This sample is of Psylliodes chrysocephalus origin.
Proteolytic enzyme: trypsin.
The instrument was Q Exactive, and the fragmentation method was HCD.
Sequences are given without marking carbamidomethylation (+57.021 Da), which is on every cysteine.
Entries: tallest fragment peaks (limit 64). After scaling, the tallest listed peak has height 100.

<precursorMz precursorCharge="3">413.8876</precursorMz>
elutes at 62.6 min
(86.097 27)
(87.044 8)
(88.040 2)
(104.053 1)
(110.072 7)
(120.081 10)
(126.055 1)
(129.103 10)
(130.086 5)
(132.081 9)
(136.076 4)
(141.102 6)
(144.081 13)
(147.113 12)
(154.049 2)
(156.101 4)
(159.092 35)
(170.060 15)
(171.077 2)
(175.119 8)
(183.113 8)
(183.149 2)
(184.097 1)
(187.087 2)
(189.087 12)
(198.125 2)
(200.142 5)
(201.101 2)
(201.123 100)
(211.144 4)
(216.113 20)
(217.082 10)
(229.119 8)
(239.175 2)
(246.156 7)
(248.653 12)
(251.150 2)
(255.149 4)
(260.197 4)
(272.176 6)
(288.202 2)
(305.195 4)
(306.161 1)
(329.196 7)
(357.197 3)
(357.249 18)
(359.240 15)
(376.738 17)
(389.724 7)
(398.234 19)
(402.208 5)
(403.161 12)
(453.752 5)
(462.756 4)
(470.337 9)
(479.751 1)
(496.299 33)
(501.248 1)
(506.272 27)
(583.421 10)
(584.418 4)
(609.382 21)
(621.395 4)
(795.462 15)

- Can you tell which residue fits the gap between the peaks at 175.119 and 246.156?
  The gap is 71.037, which matches alanine (A), residue mass 71.037.

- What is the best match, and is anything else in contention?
  - DLSEWLHLAR (prob. 0.99)

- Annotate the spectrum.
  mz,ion
86.097,imm. L/I
88.040,a(1)
110.072,imm. H
159.092,imm. W
175.119,y(1)
189.087,int(SE-CO)
201.123,a(2)
217.082,int(SE)
229.119,b(2)
246.156,y(2)
248.653,y(4)++
251.150,int(LH)
305.195,y(5)++
359.240,y(3)
389.724,y(6)-NH3++
398.234,y(6)++
403.161,int(SEW)
453.752,y(7)-H2O++
462.756,y(7)++
496.299,y(4)
506.272,y(8)++
609.382,y(5)
795.462,y(6)

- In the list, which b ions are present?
  b2.

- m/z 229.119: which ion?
  The ion b(2) accounts for m/z 229.119: the first 2 residues (DL), charge 1+.